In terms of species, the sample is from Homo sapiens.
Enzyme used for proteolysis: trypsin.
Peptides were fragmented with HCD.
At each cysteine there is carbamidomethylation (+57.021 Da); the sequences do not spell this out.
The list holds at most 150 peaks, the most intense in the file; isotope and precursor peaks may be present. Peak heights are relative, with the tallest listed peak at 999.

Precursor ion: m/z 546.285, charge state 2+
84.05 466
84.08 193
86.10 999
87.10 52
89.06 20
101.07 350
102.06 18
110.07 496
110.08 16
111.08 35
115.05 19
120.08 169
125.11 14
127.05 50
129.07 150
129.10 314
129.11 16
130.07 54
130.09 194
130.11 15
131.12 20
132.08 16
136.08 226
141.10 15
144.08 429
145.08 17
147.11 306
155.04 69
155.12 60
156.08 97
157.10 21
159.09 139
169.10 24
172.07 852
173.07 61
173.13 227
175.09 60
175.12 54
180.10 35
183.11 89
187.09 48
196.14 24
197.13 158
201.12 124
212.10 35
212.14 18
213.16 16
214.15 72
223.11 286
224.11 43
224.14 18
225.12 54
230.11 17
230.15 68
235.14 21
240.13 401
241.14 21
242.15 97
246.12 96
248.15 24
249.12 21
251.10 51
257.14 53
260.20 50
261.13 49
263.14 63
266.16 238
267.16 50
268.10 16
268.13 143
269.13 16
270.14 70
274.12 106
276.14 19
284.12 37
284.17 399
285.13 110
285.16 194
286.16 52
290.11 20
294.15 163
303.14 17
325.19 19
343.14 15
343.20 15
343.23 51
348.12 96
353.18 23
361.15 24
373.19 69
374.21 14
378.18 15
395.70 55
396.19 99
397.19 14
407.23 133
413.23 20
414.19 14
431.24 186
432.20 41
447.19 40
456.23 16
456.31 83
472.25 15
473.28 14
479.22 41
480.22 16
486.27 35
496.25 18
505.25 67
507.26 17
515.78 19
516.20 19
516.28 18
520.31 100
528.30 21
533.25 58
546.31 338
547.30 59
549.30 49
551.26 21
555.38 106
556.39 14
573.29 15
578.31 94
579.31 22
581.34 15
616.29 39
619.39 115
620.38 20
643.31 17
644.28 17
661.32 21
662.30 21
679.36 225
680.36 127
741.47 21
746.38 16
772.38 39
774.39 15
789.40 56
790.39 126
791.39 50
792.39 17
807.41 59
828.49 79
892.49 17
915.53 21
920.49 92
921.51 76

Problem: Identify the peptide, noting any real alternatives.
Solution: [+43.0058]-QLQTFFHK, 95%

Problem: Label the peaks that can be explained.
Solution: 147.11 [y1], 284.17 [y2], 431.24 [y3], 578.31 [y4], 679.36 [y5], 807.41 [y6], 920.49 [y7], 172.07 [b1], 285.16 [b2], 129.10 [y1-H2O], 130.09 [y1-NH3], 266.16 [y2-H2O], 413.23 [y3-H2O], 789.40 [y6-H2O], 395.70 [y6-NH3++], 268.13 [b2-NH3], 396.19 [b3-NH3], 496.25 [b4-H2O], 790.39 [b6-H2O], 144.08 [a1], 212.10 [int QT-H2O], 214.15 [int LQ-CO], 230.11 [int QT], 242.15 [int LQ], 249.12 [int TF], 257.14 [int FH-CO], 285.13 [int FH], 325.19 [int LQT-H2O], 343.20 [int LQT], 432.20 [int FFH], 533.25 [int TFFH], 84.05 [immonium Q-NH3], 84.08 [immonium K-NH3], 86.10 [immonium L/I], 101.07 [immonium Q], 110.07 [immonium H], 120.08 [immonium F], 87.10 [immonium L/I isotope], 111.08 [immonium H isotope], 145.08 [a1 isotope], 173.07 [b1 isotope], 267.16 [y2-H2O isotope], 269.13 [b2-NH3 isotope], 397.19 [b3-NH3 isotope], 579.31 [y4 isotope], 680.36 [y5 isotope], 791.39 [b6-H2O isotope], 792.39 [b6-H2O 2nd isotope]

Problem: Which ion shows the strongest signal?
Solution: mz=86.10; ion=immonium L/I; description=the immonium ion of leucine or isoleucine

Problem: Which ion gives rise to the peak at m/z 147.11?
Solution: The annotation at m/z 147.11 is y1, which stands for the last residue (K), charge 1+.

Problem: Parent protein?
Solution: Acyl-coenzyme A thioesterase 1 (ACOT1, Q86TX2), residues 401 to 408 (shared; other genes: 2).

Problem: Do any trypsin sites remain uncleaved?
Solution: Count: 0.